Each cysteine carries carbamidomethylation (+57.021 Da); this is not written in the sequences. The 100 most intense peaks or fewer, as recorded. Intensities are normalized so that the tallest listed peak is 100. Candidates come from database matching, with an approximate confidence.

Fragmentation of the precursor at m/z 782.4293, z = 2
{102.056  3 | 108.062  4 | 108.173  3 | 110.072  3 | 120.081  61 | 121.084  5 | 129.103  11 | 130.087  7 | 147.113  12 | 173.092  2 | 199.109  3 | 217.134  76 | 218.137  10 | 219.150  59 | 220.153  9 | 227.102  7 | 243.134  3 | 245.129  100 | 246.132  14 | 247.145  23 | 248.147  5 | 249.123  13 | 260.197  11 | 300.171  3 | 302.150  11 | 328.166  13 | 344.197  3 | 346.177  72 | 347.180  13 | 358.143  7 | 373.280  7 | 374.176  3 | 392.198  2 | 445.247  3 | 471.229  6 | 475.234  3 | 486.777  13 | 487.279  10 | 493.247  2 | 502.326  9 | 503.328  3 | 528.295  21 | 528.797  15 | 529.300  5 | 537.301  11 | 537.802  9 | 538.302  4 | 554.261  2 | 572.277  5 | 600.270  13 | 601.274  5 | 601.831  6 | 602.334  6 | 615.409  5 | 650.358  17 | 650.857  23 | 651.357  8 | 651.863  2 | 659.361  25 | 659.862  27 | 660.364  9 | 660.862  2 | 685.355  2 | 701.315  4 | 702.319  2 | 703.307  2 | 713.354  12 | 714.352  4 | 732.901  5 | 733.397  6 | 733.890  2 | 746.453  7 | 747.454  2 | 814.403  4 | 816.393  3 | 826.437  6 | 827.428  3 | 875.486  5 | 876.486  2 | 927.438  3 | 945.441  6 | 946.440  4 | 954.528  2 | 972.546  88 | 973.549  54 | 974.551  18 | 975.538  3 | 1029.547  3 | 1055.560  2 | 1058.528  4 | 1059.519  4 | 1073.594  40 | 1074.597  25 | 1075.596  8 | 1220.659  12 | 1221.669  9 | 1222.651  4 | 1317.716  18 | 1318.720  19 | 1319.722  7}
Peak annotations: int(FP) 245.129 | y8 972.546 | int(FP-CO) 217.134 | int(PFT) 346.177 | Imm-F 120.081 | a2 219.150 | y8 M+1 973.549 | y9 1073.594 | y11 2+ M+1 659.862 | y9 M+1 1074.597 | y11 2+ 659.361 | y11-H2O 2+ M+1 650.857 | b2 247.145 | y9-H2O 2+ 528.295 | y11 M+1 1318.720 | y8 M+2 974.551 | y11 1317.716 | y11-H2O 2+ 650.358 | y9-H2O 2+ M+1 528.797 | int(FP) M+1 246.132 | int(FT) 249.123 | int(PEMIE) 600.270 | int(PFT) M+1 347.180 | int(PFT-H2O) 328.166 | y8 2+ 486.777 | y10 1220.659 | y1 147.113 | int(PEMIEI) 713.354 | y9 2+ 537.301 | y1-H2O 129.103 | y2 260.197 | int(FP-CO) M+1 218.137 | y8 2+ M+1 487.279 | y10 M+1 1221.669 | y11 2+ M+2 660.364 | y9 2+ M+1 537.802 | y4 502.326 | a2 M+1 220.153 | y9 M+2 1075.596 | y11-H2O 2+ M+2 651.357 | y11 M+2 1319.722 | int(PE) 227.102 | int(PEM) 358.143 | y1-NH3 130.087 | y3 373.280 | y6 746.453 | int(PEMI) 471.229 | y12 2+ M+1 733.397 | y10-H2O 2+ M+1 602.334 | y10-H2O 2+ 601.831 | y12 2+ 732.901 | int(PEMIE) M+1 601.274 | y9-H2O 2+ M+2 529.300 | Imm-F M+1 121.084 | y5 615.409 | b2 M+1 248.147 | y7 875.486 | int(PEMIEI) M+1 714.352 | y9 2+ M+2 538.302 | Imm-E 102.056 | int(TP) 199.109 | b3 344.197 | int(EMI) 374.176 | int(IE) 243.134 | y4 M+1 503.328 | int(FPFT) 493.247 | y6 M+1 747.454 | y11-H2O 2+ M+3 651.863 | int(FPF) 392.198 | y7 M+1 876.486 | y8-H2O 954.528 | y11 2+ M+3 660.862
Interpretation: VFPFTPEMIEILK
P(correct): 99%
Competing matches: none
Modifications: none | Monoisotopic mass: 1562.8418 Da | Precursor mass error: +1.4 ppm | Share of listed intensity explained: 92% | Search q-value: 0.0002 | Measured neutral mass: 1562.844 Da | Order not shown by the fragments: none

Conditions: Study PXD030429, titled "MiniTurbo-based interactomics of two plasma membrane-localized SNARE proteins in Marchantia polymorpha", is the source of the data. The sample material stems from Marchantia polymorpha. Digestion of the proteins employed trypsin. Mass spectrometer: Q Exactive. Fragmentation method: HCD.